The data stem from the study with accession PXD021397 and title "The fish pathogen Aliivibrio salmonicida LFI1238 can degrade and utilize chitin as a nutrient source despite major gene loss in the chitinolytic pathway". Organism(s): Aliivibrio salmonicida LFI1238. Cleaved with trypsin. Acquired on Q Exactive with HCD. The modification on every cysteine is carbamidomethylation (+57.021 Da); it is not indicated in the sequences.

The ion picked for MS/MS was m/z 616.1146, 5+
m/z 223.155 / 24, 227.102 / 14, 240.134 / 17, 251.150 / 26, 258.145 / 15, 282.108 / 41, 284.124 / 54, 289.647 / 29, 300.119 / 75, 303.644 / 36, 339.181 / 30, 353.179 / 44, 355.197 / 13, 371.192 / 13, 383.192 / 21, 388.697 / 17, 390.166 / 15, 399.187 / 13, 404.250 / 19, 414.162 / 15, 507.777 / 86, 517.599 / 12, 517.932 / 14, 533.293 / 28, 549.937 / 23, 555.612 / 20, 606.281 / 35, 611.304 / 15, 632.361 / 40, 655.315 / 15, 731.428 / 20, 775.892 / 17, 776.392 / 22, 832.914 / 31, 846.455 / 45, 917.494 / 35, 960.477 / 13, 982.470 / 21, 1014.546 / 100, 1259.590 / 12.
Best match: HIAM[+15.9949]HVAASKPEYVNPSDVPADVVEKEK [very strong, 99%]
Modified residues: oxidation on M4; Theoretical neutral mass: 3075.5335 Da; Mass error: +1.0 ppm; Explained intensity: 88%; Protein: Elongation factor Ts (tsf, B6EK56); Neutral mass: 3075.537 Da; Order taken from the database: H1-I2, A3-H5, A8-V14, P16-D18, K26-K28
Fragment assignments: {"a2": 223.155, "PE internal": 227.102, "b2": 251.150, "y2-18": 258.145, "PSD-18 internal": 282.108, "PAD internal": 284.124, "PSD internal": 300.119, "b5^2": 303.644, "b6^2": 353.179, "KPE internal": 355.197, "DVPA internal": 383.192, "b7^2": 388.697, "PEY internal": 390.166, "PSDV internal": 399.187, "y3": 404.250, "NPSD internal": 414.162, "y9^2": 507.777, "b14^3": 517.599, "b14^3+i": 517.932, "y4": 533.293, "b15^3": 555.612, "b5": 606.281, "PADVVE internal": 611.304, "y5": 632.361, "b18^3": 655.315, "y6": 731.428, "b14^2": 775.892, "b7": 776.392, "b15^2": 832.914, "y7": 846.455, "y8": 917.494, "b18^2": 982.470, "y9": 1014.546}